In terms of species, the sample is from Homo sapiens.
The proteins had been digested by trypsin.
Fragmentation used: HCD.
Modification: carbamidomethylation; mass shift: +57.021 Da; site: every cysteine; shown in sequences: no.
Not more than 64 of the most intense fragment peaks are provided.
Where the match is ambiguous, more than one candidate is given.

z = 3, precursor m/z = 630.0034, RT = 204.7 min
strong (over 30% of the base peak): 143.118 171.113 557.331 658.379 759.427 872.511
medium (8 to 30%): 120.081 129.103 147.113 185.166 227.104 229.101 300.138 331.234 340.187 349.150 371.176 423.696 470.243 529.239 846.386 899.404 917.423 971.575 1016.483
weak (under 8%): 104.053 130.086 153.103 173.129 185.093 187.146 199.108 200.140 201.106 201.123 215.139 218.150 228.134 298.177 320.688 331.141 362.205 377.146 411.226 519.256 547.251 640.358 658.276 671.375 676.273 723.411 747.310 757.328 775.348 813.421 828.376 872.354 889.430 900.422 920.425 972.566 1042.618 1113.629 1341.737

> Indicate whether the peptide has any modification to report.
Yes (deamidation on N4).

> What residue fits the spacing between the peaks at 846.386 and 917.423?
Gap 71.037: alanine (A), residue mass 71.037.

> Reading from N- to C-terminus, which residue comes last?
That is lysine (K).

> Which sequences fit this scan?
GIGN[Deamidated]GFPMAAVITTPEIAK (confidence 0.99)

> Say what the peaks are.
imm M (104.053) | imm F (120.081) | y1-H2O (129.103) | y1-NH3 (130.086) | a2 (143.118) | y1 (147.113) | b2-H2O (153.103) | b2 (171.113) | int. IT-CO (187.146) | int. TP (199.108) | a3 (200.140) | int. PM-CO (201.106) | y2-NH3 (201.123) | int. IT (215.139) | y2 (218.150) | int. PE (227.104) | b3 (228.134) | int. PM (229.101) | int. PMA (300.138) | y6-H2O^2+ (320.688) | y3 (331.234) | int. PEI (340.187) | int. PMAA (371.176) | int. GN[Deamidated]GF (377.146) | int. PEIA (411.226) | int. PMAAV (470.243) | a6 (519.256) | b6-H2O (529.239) | b6 (547.251) | y5 (557.331) | y6-H2O (640.358) | y6 (658.379) | y13^2+ (671.375) | b8-H2O (757.328) | y7 (759.427) | b8 (775.348) | b9-H2O (828.376) | b9 (846.386) | y8 (872.511) | a10 (889.430) | b10-H2O (899.404) | b10 (917.423) | y9 (971.575) | b11 (1016.483) | y10 (1042.618) | y13 (1341.737)